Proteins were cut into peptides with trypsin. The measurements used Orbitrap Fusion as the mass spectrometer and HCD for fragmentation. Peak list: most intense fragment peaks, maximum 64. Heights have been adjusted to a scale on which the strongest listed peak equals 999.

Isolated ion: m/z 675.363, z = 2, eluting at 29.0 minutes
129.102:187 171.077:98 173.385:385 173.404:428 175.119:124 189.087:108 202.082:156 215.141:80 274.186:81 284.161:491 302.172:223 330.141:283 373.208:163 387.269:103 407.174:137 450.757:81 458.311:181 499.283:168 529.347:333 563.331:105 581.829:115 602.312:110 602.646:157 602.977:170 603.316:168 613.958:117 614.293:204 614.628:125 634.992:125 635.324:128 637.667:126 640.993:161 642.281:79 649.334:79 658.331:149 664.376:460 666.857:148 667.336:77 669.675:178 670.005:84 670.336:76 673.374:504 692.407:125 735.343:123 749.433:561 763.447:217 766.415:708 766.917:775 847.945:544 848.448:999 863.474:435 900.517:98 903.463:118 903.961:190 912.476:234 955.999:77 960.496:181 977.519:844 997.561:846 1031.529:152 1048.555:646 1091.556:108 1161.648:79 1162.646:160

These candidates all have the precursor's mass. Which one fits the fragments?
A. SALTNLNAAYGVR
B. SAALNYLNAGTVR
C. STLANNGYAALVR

Answer: C (STLANNGYAALVR). Matched b and y ion counts: 5 for A, 2 for B and 14 for C.

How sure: near certain
Peak identities:
y1 +R 175.119
y2 +V 274.186
y3 +L 387.269
y4 +A 458.311
y5 +A 529.347
y6 +Y 692.407
y7 +G 749.433
y8 +N 863.474
y9 +N 977.519
y10 +A 1048.555
y11 +L 1161.648
b2 +ST 189.087
b3 +L 302.172
b4 +A 373.208
y9-NH3 960.496
y10-NH3 1031.529
b2-H2O 171.077
b3-H2O 284.161
p-NH3++ 666.857